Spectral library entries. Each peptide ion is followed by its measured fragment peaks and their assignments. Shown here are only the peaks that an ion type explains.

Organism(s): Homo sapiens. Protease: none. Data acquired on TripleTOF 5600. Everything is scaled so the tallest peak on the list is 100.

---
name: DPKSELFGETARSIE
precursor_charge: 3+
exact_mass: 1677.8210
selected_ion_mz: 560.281
MZ: [120.083, 148.061, 185.091, 341.183, 442.229, 504.277, 557.259, 575.313, 652.342, 670.337, 676.356, 805.402, 817.406, 844.412, 862.426, 874.432, 1003.465, 1418.704, 1513.784, 1531.763]
RelativeIntensity: [100, 36, 13, 16, 15, 21, 21, 31, 22, 91, 80, 29, 34, 25, 94, 12, 31, 30, 11, 12]
label: ["imm F", "y1", "a2", "b3", "internal PKSE", "y4", "b5", "y5", "b6-H2O", "b6", "y6", "y7", "b7", "y8-H2O", "y8", "b8", "b9", "b13", "b14-H2O", "b14"]
ID confidence: very strong, 99%